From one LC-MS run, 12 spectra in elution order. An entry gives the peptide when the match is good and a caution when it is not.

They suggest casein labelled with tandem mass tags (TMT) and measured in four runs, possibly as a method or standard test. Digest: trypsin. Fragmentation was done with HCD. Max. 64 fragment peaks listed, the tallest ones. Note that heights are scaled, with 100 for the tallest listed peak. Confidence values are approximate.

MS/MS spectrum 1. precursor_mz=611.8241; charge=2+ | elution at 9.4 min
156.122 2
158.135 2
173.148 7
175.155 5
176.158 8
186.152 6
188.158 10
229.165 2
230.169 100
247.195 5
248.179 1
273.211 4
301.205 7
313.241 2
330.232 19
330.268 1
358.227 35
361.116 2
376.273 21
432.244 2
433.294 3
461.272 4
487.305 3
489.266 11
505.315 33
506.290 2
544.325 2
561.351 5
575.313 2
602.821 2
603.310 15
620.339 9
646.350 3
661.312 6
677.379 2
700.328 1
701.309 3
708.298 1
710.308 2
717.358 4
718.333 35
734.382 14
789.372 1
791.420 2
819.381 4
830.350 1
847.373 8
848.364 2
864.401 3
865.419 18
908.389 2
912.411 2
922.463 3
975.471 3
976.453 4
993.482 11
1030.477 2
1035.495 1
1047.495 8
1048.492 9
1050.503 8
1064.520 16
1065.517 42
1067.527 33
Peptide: [TMT6plex]-AMNDQ[Deamidated]GK[TMT6plex] (50%); else [TMT6plex]-AMN[Deamidated]DQGK[TMT6plex] (30%)
Interpreted peaks, assuming the first:
* 230.169 = cleaved tag
* 376.273 = y1
* 603.310 = precursor-17^2+
* 847.373 = b6
* 301.205 = b1
* 661.312 = b4
* 273.211 = a1
* 819.381 = a6
* 433.294 = y2
* 432.244 = b2
* 602.821 = precursor-18^2+
* 544.325 = y3-18
* 830.350 = b6-17

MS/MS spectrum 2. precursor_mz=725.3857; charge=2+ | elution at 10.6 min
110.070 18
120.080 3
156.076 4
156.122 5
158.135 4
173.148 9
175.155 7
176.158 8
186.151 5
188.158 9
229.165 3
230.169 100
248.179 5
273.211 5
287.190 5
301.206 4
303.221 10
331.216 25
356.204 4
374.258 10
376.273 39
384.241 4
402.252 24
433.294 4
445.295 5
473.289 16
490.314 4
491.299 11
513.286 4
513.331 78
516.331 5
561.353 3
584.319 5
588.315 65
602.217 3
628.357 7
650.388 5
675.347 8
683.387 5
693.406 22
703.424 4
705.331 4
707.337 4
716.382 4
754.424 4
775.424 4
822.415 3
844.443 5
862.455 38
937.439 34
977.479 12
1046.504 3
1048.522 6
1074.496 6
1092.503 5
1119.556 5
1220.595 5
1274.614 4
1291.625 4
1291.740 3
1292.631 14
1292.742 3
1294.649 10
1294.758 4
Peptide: [TMT6plex]-TAADSFDHK[TMT6plex] (99%)
Modifications: a TMT 6/10/11-plex tag on the N-terminus and a TMT 6/10/11-plex tag on K9
Calculated mass: 1448.7665 Da
Error: -6.7 ppm
Interpreted peaks:
* 230.169 = cleaved tag
* 513.331 = y2
* 588.315 = b4
* 376.273 = y1
* 862.455 = y5
* 937.439 = b7
* 331.216 = b1
* 402.252 = b2
* 110.070 = H immonium
* 473.289 = b3
* 977.479 = y6
* 303.221 = a1
* 374.258 = a2
* 675.347 = b5
* 628.357 = y3
* 1074.496 = b8
* 1048.522 = y7
* 445.295 = a3
* 1119.556 = y8
* 844.443 = y5-18
* 384.241 = b2-18
* 775.424 = y4
* 716.382 = precursor-18^2+
* 1046.504 = a8
* 822.415 = b6
* 120.080 = F immonium

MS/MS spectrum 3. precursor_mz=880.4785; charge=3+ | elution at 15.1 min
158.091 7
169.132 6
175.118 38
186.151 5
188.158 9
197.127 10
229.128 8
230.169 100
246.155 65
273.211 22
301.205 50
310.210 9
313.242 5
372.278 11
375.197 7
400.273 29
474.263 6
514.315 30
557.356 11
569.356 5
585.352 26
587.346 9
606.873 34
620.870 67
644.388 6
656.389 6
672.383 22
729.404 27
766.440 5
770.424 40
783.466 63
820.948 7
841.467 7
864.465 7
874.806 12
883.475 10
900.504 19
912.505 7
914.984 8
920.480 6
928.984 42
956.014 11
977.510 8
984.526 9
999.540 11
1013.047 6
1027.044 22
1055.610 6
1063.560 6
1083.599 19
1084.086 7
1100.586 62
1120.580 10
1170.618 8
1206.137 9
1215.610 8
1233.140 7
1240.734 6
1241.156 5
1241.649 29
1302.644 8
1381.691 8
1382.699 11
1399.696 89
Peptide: [TMT6plex]-AVNASGPGK[TMT6plex]PSDTSEPVLVEAR (99%)
Modifications: a TMT 6/10/11-plex tag on the N-terminus and a TMT 6/10/11-plex tag on K9
Calculated mass: 2638.4332 Da
Error: -7.4 ppm
Interpreted peaks:
* 230.169 = cleaved tag
* 1399.696 = y13
* 620.870 = b9^2+
* 246.155 = y2
* 783.466 = y7
* 1100.586 = y10
* 301.205 = b1
* 928.984 = b15^2+
* 770.424 = b12^2+
* 175.118 = y1
* 514.315 = b3
* 400.273 = b2
* 729.404 = b6
* 585.352 = b4
* 1027.044 = b17^2+
* 672.383 = b5
* 273.211 = a1
* 874.806 = precursor-17^3+
* 956.014 = y16^2+
* 557.356 = a4
* 1382.699 = y13-18 M+1
* 999.540 = y9
* 372.278 = a2
* 1120.580 = y20^2+
* 883.475 = b8
* 197.127 = int PV
* 984.526 = y17^2+
* 587.346 = y5
* 310.210 = int PVL
* 977.510 = b16^2+
* 1302.644 = y12
* 1215.610 = y11
* 229.128 = y2-17
* 1381.691 = y13-18
* 864.465 = b14^2+
* 375.197 = y3
* 820.948 = b13^2+
* 912.505 = y8
* 158.091 = y1-17
* 644.388 = a5
* 474.263 = y4
* 169.132 = int PV-28
* 1240.734 = b9
* 1063.560 = y19^2+
* 766.440 = y7-17
* 569.356 = int GPGK[TMT6plex]

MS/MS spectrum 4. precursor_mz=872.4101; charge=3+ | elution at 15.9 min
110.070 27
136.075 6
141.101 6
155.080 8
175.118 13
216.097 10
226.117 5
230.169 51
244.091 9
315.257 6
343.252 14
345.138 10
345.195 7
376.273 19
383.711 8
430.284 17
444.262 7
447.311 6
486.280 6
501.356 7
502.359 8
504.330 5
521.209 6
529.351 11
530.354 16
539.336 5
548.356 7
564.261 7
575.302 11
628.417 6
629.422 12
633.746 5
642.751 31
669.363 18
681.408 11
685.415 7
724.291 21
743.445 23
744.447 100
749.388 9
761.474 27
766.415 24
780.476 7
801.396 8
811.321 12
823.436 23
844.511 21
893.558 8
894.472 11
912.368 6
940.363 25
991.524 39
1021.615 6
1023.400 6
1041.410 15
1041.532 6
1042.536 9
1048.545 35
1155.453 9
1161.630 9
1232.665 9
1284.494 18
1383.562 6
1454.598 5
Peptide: [TMT6plex]-SC[Carbamidomethyl]SC[Carbamidomethyl]SETNEVALGPAGPPGGP[Oxidation]GLR (35%); else [TMT6plex]-SC[Carbamidomethyl]SC[Carbamidomethyl]SETNEVALGPAGPP[Oxidation]GGPGLR (35%)
Interpreted peaks, assuming the first:
* 230.169 = cleaved tag
* 991.524 = y11
* 1048.545 = y12
* 940.363 = b6
* 766.415 = y8
* 823.436 = y9
* 724.291 = b4
* 1284.494 = b9
* 669.363 = y7
* 1041.410 = b7
* 175.118 = y1
* 811.321 = b5
* 894.472 = y10
* 345.138 = int ETN
* 1232.665 = y14
* 1161.630 = y13
* 749.388 = y8-17
* 1155.453 = b8
* 383.711 = y8^2+
* 564.261 = b3
* 1023.400 = b7-18
* 912.368 = a6
* 1383.562 = b10
* 1454.598 = b11
* 226.117 = int GPA

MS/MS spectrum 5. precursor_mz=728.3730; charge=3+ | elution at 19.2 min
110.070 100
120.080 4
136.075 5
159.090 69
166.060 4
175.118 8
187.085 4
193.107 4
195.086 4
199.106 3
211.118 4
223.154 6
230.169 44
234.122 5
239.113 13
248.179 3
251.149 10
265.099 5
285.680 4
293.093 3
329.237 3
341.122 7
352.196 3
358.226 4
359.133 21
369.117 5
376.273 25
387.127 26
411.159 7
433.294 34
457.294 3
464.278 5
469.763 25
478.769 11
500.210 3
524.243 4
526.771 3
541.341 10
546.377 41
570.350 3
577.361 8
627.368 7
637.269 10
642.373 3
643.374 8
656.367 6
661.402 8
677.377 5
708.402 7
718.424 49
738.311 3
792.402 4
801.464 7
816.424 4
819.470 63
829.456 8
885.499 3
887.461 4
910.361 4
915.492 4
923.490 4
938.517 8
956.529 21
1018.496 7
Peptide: [TMT6plex]-PHLMSQELPEDWDK[TMT6plex] (90%)
Modifications: a TMT 6/10/11-plex tag on the N-terminus and a TMT 6/10/11-plex tag on K14
Calculated mass: 2182.1134 Da
Error: -7.4 ppm
Interpreted peaks:
* 110.070 = H immonium
* 159.090 = W immonium
* 230.169 = cleaved tag
* 376.273 = y1
* 577.361 = b3
* 708.402 = b4
* 1018.496 = y6
* 464.278 = b2
* 677.377 = y3
* 792.402 = y4
* 923.490 = b6
* 526.771 = b7^2+

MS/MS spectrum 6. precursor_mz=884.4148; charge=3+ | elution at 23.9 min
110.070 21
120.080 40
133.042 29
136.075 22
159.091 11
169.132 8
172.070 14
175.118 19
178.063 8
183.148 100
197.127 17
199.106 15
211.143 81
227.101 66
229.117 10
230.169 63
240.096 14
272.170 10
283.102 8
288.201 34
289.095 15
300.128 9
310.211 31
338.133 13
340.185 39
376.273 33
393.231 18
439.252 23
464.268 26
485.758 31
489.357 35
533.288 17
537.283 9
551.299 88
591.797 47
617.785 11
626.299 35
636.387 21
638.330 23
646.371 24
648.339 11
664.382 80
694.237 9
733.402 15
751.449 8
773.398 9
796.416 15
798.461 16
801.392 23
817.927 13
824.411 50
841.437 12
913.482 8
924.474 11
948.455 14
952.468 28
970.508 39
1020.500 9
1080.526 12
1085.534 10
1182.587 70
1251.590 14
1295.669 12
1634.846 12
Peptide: [TMT6plex]-GSYTYFAPSNEAWDNLDSDIR picked at isotope +1 (40%)
Interpreted peaks:
* 230.169 = cleaved tag
* 120.080 = F immonium
* 288.201 = y2
* 801.392 = b5
* 638.330 = b4
* 136.075 = Y immonium
* 175.118 = y1
* 948.455 = b6
* 159.091 = W immonium
* 537.283 = b3
* 773.398 = a5

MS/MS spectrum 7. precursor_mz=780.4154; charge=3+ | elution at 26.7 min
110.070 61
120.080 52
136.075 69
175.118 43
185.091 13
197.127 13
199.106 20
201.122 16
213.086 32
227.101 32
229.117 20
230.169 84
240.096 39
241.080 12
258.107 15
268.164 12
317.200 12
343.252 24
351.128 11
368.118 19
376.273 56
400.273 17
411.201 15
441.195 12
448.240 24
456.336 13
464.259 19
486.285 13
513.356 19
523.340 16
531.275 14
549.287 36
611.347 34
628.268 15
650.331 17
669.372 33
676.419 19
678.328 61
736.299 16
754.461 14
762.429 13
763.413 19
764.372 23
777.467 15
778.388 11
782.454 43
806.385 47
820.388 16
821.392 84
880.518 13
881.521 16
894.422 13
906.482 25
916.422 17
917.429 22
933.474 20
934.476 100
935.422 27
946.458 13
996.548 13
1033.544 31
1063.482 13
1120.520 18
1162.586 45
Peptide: [TMT6plex]-GLPDGLVN[Deamidated]GSTSMVGIPELPR (65%)
Interpreted peaks:
* 230.169 = cleaved tag
* 782.454 = b6
* 175.118 = y1
* 611.347 = y5
* 669.372 = b5
* 400.273 = b2
* 881.521 = b7
* 754.461 = a6
* 996.548 = b8
* 880.518 = y8

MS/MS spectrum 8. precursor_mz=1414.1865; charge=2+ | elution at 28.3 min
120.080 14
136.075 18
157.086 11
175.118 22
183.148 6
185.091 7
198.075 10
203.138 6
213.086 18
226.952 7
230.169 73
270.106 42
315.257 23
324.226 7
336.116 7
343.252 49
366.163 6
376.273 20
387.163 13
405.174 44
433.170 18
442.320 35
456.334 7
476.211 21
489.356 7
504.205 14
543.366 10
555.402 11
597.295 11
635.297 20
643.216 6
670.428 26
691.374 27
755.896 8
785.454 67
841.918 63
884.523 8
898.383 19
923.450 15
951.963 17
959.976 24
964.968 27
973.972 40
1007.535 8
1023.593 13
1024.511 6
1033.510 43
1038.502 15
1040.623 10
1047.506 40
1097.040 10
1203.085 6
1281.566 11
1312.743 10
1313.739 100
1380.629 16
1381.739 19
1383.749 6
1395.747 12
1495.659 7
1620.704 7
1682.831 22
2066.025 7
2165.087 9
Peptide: [TMT6plex]-LVIDDVRPEDEGDYTFVPDGYAL (99%)
Modifications: a TMT 6/10/11-plex tag on the N-terminus
Calculated mass: 2826.3803 Da
Error: -7.7 ppm
Interpreted peaks:
* 230.169 = cleaved tag
* 785.454 = b5
* 841.918 = b13^2+
* 343.252 = b1
* 270.106 = int PDG
* 1047.506 = b16^2+
* 973.972 = b15^2+
* 442.320 = b2
* 964.968 = b15-18^2+
* 670.428 = b4
* 315.257 = a1
* 1682.831 = b13
* 635.297 = y6
* 1381.739 = b10
* 136.075 = Y immonium
* 433.170 = int PDGY
* 213.086 = int PD
* 923.450 = b14^2+
* 1038.502 = b16-18^2+
* 120.080 = F immonium
* 504.205 = int PDGYA
* 1023.593 = b7-17
* 555.402 = b3
* 1097.040 = b17^2+
* 1040.623 = b7
* 755.896 = b11^2+
* 884.523 = b6
* 336.116 = int GDY
* 185.091 = int PD-28
* 1203.085 = b19^2+
* 203.138 = y2
* 643.216 = int PEDEGD

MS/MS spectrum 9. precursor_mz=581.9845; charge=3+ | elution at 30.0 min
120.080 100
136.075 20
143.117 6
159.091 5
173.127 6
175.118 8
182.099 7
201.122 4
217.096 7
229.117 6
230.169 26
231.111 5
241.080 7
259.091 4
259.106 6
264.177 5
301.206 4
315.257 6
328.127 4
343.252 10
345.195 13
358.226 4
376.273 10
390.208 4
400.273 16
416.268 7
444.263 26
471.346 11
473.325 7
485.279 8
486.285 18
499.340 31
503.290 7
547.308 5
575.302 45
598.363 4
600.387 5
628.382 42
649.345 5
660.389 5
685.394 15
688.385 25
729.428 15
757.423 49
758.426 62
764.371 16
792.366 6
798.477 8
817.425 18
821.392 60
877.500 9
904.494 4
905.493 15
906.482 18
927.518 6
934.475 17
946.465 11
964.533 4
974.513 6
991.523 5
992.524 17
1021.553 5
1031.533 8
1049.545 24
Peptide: [TMT6plex]-DVMLEELS[Dehydrated]LLTNR (60%); else [TMT6plex]-DVMLEELSLLT[Dehydrated]NR (10%)
Interpreted peaks, assuming the first:
* 575.302 = b3
* 444.263 = b2
* 230.169 = cleaved tag
* 688.385 = b4
* 817.425 = b5
* 685.394 = y6
* 345.195 = b1
* 946.465 = b6
* 485.279 = y4-18
* 175.118 = y1
* 798.477 = y7
* 416.268 = a2
* 503.290 = y4
* 927.518 = y8
* 660.389 = a4
* 547.308 = a3
* 390.208 = y3
* 598.363 = y5-18

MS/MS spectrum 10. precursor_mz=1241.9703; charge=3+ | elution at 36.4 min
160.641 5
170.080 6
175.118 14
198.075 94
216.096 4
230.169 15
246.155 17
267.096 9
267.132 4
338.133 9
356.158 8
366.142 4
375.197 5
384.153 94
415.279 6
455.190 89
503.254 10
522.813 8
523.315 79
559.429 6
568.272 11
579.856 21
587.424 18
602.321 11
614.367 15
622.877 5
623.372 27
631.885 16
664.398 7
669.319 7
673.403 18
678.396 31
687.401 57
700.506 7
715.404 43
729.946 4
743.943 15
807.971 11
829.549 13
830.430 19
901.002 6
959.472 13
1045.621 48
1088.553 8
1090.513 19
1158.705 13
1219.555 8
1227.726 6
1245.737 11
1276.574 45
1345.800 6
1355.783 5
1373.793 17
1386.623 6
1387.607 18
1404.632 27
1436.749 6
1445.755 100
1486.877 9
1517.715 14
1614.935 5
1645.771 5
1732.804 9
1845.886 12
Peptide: [TMT6plex]-K[TMT6plex]LETDISQMQGEMEDILQEARNAEEK[TMT6plex] picked at isotope +1 (90%)
Modifications: a TMT 6/10/11-plex tag on the N-terminus, a TMT 6/10/11-plex tag on K1 and a TMT 6/10/11-plex tag on K26
Calculated mass: 3721.9111 Da
Interpreted peaks:
* 523.315 = b5^2+
* 687.401 = b8^2+
* 1045.621 = b5
* 678.396 = b8-18^2+
* 623.372 = b7^2+
* 579.856 = b6^2+
* 587.424 = b1
* 1373.793 = b8
* 230.169 = cleaved tag
* 614.367 = b7-18^2+
* 1158.705 = b6
* 829.549 = b3
* 1245.737 = b7
* 700.506 = b2
* 415.279 = b3^2+
* 1345.800 = a8
* 1227.726 = b7-18
* 559.429 = a1
* 1355.783 = b8-18

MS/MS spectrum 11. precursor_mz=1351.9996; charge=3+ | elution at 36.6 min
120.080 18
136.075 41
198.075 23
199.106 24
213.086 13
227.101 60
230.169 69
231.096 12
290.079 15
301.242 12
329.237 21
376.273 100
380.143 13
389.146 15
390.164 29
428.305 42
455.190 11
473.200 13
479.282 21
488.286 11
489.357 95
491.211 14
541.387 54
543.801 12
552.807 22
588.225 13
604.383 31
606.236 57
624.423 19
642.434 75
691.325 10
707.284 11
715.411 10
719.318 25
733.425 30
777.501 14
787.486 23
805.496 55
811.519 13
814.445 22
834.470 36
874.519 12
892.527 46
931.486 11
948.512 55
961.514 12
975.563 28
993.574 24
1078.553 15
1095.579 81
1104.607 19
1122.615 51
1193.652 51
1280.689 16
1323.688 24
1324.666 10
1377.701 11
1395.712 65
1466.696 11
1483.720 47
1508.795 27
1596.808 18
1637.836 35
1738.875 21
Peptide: [TMT6plex]-VVLTYSTEASDLETPEYTDLIC[Carbamidomethyl]EVFNTEDLK[TMT6plex] picked at isotope +1 (99%)
Modifications: a TMT 6/10/11-plex tag on the N-terminus, carbamidomethylation on C22 and a TMT 6/10/11-plex tag on K31
Calculated mass: 4052.0117 Da
Interpreted peaks:
* 376.273 = y1
* 489.357 = y2
* 1095.579 = y7
* 642.434 = b4
* 230.169 = cleaved tag
* 1395.712 = b11
* 227.101 = int PE
* 606.236 = int PEYTD
* 948.512 = y6
* 805.496 = b5
* 541.387 = b3
* 1122.615 = b8
* 1193.652 = b9
* 1483.720 = y10
* 892.527 = b6
* 428.305 = b2
* 136.075 = Y immonium
* 834.470 = y5
* 1637.836 = b13
* 604.383 = y3
* 733.425 = y4
* 390.164 = int PEY
* 975.563 = b7-18
* 1508.795 = b12
* 719.318 = int PEYTDL
* 199.106 = int TP
* 1323.688 = y9
* 993.574 = b7
* 787.486 = b5-18
* 1738.875 = b14
* 329.237 = b1
* 1104.607 = b8-18
* 624.423 = b4-18
* 1596.808 = y11
* 120.080 = F immonium
* 1280.689 = b10
* 389.146 = int C[Carbamidomethyl]EV
* 290.079 = int C[Carbamidomethyl]E
* 1078.553 = y7-17
* 491.211 = int TPEY
* 777.501 = a5
* 380.143 = int YTD
* 213.086 = int TE-18
* 231.096 = int TE
* 874.519 = b6-18
* 301.242 = a1
* 1466.696 = y10-17
* 1377.701 = b11-18
* 931.486 = y6-17
* 715.411 = y4-18

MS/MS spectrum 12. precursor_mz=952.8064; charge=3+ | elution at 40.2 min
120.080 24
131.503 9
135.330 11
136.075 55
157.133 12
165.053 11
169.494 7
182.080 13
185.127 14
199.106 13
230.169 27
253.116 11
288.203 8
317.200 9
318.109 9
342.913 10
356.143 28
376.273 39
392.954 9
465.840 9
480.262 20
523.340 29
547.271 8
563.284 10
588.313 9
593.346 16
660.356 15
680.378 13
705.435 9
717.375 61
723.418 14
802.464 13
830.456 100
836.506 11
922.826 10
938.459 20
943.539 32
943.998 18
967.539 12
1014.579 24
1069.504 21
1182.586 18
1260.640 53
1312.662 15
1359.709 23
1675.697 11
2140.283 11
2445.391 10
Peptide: [TMT6plex]-MGELGLLAMDVPEELSGAGLDYLAY (90%)
Modifications: a TMT 6/10/11-plex tag on the N-terminus
Calculated mass: 2855.4176 Da
Error: -7.1 ppm
Interpreted peaks:
* 830.456 = b6
* 717.375 = b5
* 136.075 = Y immonium
* 1260.640 = b10
* 943.539 = b7
* 356.143 = int PEE
* 230.169 = cleaved tag
* 1014.579 = b8
* 1359.709 = b11
* 660.356 = b4
* 185.127 = int LA
* 182.080 = y1
* 802.464 = a6
* 157.133 = int LA-28
* 253.116 = y2
* 318.109 = int AMD
* 547.271 = b3